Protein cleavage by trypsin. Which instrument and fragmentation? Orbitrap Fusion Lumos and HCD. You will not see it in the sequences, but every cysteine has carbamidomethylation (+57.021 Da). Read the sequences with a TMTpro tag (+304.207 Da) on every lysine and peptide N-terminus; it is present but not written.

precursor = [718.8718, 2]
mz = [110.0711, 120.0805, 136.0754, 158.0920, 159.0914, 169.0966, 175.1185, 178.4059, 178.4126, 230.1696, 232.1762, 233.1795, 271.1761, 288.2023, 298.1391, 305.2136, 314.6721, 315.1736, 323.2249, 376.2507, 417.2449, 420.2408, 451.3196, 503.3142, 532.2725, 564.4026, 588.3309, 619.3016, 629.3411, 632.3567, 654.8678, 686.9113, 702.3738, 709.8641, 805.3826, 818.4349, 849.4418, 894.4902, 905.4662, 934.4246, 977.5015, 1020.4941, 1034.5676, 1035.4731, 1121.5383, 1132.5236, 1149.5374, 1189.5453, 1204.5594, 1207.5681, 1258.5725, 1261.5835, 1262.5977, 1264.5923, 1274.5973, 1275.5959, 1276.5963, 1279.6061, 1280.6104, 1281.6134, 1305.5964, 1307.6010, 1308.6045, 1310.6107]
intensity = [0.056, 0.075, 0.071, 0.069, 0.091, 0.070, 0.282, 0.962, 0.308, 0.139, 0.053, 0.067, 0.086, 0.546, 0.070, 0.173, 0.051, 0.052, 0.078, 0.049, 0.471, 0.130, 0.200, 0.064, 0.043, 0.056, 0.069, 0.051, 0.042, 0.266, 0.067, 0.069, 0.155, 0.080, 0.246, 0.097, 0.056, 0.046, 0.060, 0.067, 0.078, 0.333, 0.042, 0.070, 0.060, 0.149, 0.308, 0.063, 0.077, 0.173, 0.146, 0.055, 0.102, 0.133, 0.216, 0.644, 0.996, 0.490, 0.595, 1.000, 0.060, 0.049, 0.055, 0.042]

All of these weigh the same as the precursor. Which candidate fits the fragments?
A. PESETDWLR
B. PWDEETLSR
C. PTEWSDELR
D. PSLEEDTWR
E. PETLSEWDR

C, which is PTEWSDELR.

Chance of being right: 0.99
Interpreted peaks:
- y1 +R, 175.1185
- y2 +L, 288.2023
- y3 +E, 417.2449
- y4 +D, 532.2725
- y5 +S, 619.3016
- y6 +W, 805.3826
- y7 +E, 934.4246
- y8 +T, 1035.4731
- b2 +PT, 503.3142
- b3 +E, 632.3567
- b4 +W, 818.4349
- b5 +S, 905.4662
- b6 +D, 1020.4941
- b7 +E, 1149.5374
- y1-NH3, 158.0920
- y2-NH3, 271.1761
- a7, 1121.5383
- prec-H2O(2+), 709.8641
- W immonium, 159.0914
- tag ion, 305.2136